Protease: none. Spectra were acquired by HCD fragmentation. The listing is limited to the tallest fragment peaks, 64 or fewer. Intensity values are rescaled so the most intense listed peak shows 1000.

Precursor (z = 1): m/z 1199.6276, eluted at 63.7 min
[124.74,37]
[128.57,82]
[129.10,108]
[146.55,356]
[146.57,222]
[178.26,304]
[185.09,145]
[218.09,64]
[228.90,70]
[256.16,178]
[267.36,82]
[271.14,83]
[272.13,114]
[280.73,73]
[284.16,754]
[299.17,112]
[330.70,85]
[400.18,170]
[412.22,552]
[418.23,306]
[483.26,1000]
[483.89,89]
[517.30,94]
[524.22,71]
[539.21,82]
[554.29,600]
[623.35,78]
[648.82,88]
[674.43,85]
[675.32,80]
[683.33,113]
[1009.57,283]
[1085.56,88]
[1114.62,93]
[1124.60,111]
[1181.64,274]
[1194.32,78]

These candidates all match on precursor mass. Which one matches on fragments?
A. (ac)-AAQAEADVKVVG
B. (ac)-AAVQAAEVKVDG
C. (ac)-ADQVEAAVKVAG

B, namely (ac)-AAVQAAEVKVDG. Matched b and y ions: 2 for A, 10 for B and 1 for C.

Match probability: 0.99
What each peak is: 185.09 [b2], 256.16 [a3], 271.14 [internal QAA], 272.13 [y3-H2O], 284.16 [b3], 299.17 [internal AVQ], 400.18 [internal QAAE], 412.22 [b4], 418.23 [y4], 483.26 [b5], 517.30 [y5], 554.29 [b6], 683.33 [b7], 1009.57 [b10], 1124.60 [b11]